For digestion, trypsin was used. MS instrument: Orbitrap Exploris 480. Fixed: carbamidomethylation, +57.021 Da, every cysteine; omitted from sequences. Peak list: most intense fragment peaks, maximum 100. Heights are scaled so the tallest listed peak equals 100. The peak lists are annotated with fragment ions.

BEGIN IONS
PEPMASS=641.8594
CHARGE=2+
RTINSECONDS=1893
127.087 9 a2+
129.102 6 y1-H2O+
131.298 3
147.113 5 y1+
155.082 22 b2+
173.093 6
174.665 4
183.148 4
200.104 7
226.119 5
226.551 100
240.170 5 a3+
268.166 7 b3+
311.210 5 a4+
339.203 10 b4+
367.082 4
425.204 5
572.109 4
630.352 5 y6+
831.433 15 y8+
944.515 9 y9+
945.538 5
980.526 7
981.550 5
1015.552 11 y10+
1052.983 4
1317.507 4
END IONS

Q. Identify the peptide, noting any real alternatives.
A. GPIAISNGGQIQK - 0.99